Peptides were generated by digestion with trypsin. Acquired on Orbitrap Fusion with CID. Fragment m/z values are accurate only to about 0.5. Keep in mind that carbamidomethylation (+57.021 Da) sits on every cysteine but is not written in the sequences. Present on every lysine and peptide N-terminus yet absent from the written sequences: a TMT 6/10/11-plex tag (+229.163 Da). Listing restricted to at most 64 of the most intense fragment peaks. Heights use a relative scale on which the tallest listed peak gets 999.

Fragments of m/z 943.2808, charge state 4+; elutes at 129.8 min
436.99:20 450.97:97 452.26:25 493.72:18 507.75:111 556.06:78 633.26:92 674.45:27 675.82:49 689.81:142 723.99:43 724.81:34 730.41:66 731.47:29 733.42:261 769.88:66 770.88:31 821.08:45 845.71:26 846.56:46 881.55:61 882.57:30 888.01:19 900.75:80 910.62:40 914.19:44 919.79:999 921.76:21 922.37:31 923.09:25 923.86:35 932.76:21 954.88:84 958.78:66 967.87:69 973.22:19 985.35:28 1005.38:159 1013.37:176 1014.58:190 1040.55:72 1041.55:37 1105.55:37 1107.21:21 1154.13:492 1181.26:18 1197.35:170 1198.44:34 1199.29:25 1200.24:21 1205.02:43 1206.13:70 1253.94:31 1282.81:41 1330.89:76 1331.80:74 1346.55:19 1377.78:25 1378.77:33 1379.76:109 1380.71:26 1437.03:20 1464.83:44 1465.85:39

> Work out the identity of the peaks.
633.26 y4, 730.41 y5, 954.88 y17 2+, 1005.38 y18 2+, 1197.35 y22 2+, 1330.89 y25 2+, 919.79 y26 3+, 674.45 b2, 450.97 b4 2+, 1013.37 b5, 507.75 b5 2+, 1377.78 b9, 689.81 b9 2+, 1464.83 b10, 733.42 b10 2+, 1014.58 b26 3+, 731.47 y5 isotope, 1465.85 b10 isotope

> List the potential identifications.
1. SKPELPPGLSPEATAPVTPSRPEGGEPGLSK: 99%